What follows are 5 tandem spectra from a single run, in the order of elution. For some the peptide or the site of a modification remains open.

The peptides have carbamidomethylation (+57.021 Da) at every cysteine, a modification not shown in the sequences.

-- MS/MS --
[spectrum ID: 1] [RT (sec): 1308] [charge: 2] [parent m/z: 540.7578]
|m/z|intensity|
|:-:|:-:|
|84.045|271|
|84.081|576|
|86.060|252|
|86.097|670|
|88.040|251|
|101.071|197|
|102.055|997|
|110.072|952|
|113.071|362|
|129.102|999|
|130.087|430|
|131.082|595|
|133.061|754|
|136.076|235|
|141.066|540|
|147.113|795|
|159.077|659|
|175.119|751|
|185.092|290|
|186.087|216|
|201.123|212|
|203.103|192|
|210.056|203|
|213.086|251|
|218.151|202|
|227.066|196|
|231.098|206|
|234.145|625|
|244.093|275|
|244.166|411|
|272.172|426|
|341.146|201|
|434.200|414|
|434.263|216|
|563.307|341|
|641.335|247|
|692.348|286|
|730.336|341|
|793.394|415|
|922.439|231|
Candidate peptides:
1. GTETEESLSK [very strong]
Fragment assignments:
m/z 84.045: imm(E-H2O)
m/z 84.081: imm(K-NH3)
m/z 86.097: imm(L/I)
m/z 102.055: imm(E)
m/z 129.102: y1-H2O
m/z 130.087: y1-NH3
m/z 131.082: a2
m/z 141.066: b2-H2O
m/z 147.113: y1
m/z 159.077: b2
m/z 234.145: y2
m/z 434.263: y4
m/z 563.307: y5
m/z 692.348: y6
m/z 793.394: y7
m/z 922.439: y8

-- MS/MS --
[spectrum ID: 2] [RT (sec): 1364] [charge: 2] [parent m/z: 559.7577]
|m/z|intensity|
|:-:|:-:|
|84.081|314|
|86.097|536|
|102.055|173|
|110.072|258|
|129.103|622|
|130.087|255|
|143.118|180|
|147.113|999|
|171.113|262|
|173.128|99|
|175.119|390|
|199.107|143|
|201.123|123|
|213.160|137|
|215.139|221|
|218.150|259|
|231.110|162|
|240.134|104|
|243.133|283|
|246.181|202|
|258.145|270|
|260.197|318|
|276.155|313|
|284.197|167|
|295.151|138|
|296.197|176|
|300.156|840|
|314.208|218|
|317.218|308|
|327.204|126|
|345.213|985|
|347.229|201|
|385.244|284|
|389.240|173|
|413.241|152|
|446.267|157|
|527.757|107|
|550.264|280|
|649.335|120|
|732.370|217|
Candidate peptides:
1. GAGHM(ox)VPYDR [moderate]
Fragment assignments:
m/z 110.072: imm(H)
m/z 175.119: y1
m/z 527.757: precursor-CH4SO²⁺
m/z 550.264: y4
m/z 649.335: y5
m/z 732.370: y6-CH4SO

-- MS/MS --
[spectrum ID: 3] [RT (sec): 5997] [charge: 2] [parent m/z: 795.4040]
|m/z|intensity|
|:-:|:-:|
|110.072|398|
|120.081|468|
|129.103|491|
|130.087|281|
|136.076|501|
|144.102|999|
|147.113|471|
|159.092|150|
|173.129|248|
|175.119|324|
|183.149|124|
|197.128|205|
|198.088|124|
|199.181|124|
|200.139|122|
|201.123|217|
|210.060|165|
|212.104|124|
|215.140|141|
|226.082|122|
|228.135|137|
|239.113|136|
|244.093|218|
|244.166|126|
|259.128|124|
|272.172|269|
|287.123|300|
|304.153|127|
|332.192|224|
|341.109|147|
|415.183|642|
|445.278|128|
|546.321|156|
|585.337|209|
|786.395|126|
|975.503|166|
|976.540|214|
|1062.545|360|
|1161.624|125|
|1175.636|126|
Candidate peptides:
1. QNDAGQTVELYVPR [moderate]
Fragment assignments:
m/z 136.076: imm(Y)
m/z 175.119: y1
m/z 226.082: b2-NH3
m/z 272.172: y2
m/z 341.109: b3-NH3
m/z 786.395: precursor-H2O²⁺
m/z 976.540: y8
m/z 1161.624: y10

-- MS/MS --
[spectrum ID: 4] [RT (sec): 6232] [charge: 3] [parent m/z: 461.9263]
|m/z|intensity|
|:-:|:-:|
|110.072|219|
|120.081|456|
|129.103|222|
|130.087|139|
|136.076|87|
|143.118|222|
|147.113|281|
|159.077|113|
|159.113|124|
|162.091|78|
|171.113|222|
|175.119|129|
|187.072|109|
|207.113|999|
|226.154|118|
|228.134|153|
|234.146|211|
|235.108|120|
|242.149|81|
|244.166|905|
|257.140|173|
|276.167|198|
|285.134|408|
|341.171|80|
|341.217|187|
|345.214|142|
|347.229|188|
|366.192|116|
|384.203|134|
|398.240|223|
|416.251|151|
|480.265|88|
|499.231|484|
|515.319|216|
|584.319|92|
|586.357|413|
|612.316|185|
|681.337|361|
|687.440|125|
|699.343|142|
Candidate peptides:
1. HFVDISVAVATPK [very strong]
Fragment assignments:
m/z 110.072: imm(H)
m/z 120.081: imm(F)
m/z 129.103: y1-H2O
m/z 130.087: y1-NH3
m/z 143.118: int(VA-CO)
m/z 147.113: y1
m/z 171.113: int(VA)
m/z 226.154: y2-H2O
m/z 242.149: int(AVA)
m/z 244.166: y2
m/z 257.140: a2
m/z 285.134: b2
m/z 341.171: b6-H2O²⁺
m/z 341.217: int(VAVA)
m/z 345.214: y3
m/z 366.192: b3-H2O
m/z 384.203: b3
m/z 398.240: y4-H2O
m/z 416.251: y4
m/z 499.231: b4
m/z 515.319: y5
m/z 584.319: a5
m/z 586.357: y6
m/z 612.316: b5
m/z 681.337: b6-H2O
m/z 699.343: b6

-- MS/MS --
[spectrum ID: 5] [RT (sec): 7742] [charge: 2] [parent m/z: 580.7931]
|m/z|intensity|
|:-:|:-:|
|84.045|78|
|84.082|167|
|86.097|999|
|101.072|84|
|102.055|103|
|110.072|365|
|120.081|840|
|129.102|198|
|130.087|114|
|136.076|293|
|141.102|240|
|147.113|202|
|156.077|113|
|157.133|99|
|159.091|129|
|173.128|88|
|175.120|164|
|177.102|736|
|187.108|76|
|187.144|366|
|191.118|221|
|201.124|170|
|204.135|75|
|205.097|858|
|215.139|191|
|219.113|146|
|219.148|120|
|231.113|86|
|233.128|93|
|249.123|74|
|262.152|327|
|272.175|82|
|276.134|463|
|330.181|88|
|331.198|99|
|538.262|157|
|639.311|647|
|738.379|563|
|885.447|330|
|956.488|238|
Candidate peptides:
1. GFAFVTFESR [very strong]
Fragment assignments:
m/z 84.045: imm(E-H2O)
m/z 102.055: imm(E)
m/z 120.081: imm(F)
m/z 173.128: int(VT-CO)
m/z 175.120: y1
m/z 177.102: a2
m/z 191.118: int(FA-CO)
m/z 201.124: int(VT)
m/z 205.097: b2
m/z 219.113: int(FA)
m/z 231.113: int(TF-H2O)
m/z 249.123: int(TF)
m/z 262.152: y2
m/z 276.134: b3
m/z 538.262: y4
m/z 639.311: y5
m/z 738.379: y6
m/z 885.447: y7
m/z 956.488: y8

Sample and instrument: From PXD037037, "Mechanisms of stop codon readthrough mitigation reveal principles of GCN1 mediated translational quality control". Organisms in this study: Caenorhabditis elegans and Homo sapiens. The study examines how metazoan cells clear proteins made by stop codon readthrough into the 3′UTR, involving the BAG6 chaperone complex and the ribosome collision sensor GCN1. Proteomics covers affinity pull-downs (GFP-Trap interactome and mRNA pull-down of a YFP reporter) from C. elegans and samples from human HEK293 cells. Digestion was done with trypsin. Acquisition details: instrument Q Exactive HF, fragmentation HCD.